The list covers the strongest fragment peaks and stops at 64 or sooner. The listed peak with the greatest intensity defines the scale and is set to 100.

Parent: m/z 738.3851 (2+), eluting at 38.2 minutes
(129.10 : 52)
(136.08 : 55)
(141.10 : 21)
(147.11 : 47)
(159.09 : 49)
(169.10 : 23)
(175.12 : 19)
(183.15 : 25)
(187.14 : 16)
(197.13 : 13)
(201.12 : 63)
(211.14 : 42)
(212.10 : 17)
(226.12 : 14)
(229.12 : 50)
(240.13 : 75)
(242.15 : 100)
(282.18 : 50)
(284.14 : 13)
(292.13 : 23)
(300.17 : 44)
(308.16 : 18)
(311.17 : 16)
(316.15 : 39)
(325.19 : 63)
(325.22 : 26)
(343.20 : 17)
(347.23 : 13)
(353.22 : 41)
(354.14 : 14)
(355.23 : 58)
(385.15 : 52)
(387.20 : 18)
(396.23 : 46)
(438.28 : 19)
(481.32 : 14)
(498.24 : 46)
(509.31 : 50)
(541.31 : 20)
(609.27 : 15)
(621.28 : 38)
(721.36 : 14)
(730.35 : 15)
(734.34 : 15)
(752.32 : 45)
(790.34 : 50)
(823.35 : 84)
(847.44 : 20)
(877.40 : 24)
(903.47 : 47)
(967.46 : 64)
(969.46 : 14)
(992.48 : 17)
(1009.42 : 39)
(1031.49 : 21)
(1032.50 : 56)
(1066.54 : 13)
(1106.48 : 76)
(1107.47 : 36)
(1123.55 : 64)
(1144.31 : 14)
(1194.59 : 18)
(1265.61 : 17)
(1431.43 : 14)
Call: unknown
Measured neutral mass: 1474.756 Da

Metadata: The origin of the sample is Homo sapiens. Frag. method: HCD.